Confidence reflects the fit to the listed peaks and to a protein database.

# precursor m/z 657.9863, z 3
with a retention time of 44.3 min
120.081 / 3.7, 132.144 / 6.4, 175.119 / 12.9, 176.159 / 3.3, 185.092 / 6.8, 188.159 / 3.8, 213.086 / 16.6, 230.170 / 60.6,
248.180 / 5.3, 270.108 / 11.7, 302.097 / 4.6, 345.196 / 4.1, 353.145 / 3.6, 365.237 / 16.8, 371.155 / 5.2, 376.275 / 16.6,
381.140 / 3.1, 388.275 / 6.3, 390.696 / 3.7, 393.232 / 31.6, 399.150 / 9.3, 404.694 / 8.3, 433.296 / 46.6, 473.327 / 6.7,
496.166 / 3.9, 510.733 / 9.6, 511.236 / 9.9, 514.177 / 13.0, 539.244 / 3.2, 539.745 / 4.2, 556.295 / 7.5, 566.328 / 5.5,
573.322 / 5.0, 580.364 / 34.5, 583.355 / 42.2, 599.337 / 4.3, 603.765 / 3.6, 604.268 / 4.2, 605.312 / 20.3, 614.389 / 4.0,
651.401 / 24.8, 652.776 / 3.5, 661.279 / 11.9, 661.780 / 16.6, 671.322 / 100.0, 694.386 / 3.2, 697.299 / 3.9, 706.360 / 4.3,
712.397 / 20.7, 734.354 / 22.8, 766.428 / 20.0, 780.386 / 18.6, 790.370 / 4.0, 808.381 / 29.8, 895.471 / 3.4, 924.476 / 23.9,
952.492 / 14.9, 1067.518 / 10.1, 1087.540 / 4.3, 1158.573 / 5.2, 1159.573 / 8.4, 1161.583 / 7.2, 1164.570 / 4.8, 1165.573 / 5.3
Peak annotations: [(120.081, "immonium F"), (185.092, "int. PD-CO"), (213.086, "int. PD"), (230.170, "cleaved tag"), (270.108, "int. PDG"), (302.097, "int. DGE"), (365.237, "a1"), (376.275, "y1"), (393.232, "b1"), (399.150, "int. PDGE"), (404.694, "b4²⁺"), (433.296, "y2"), (510.733, "b6²⁺"), (511.236, "b6²⁺ iso1"), (514.177, "int. PDGED"), (539.244, "b7²⁺"), (539.745, "b7²⁺ iso1"), (556.295, "b2"), (580.364, "y3"), (603.765, "b8²⁺"), (604.268, "b8²⁺ iso1"), (651.401, "y4"), (661.279, "b9²⁺"), (661.780, "b9²⁺ iso1"), (671.322, "b3"), (766.428, "y5"), (780.386, "a4"), (790.370, "y12²⁺"), (808.381, "b4"), (895.471, "y6"), (952.492, "y7"), (1067.518, "y8"), (1164.570, "y9"), (1165.573, "y9 iso1")]
Best match: [TMT6plex]-YYDHPDGEDAFGK[TMT6plex] 99%
Intensity explained: 70%; Source protein: NADH dehydrogenase [ubiquinone] 1 alpha subcomplex subunit 11 (ND-B14.7, Q7JYH3); Position in protein: 8-20; Taxon: Drosophila melanogaster; Measured neutral mass: 1970.937 Da; Residues the ladder does not order: none
Further peaks fit a co-eluting peptide: [TMT6plex]-YPDEPPTLR, charge 2, m/z 658.85; its peaks: y1 175.119, y5 583.355, b3 605.312, y6 712.397, b4 734.354, y8 924.476

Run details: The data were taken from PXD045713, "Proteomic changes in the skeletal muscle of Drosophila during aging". Species sampled: Drosophila melanogaster. Sample details: run type: fraction series; strain: w1118; material: thorax (skeletal muscle), male; mixed conditions: age 1 week and 8 weeks; fraction: 5. Proteins were subjected to digestion with trypsin. Run on Orbitrap Fusion, fragmented with HCD.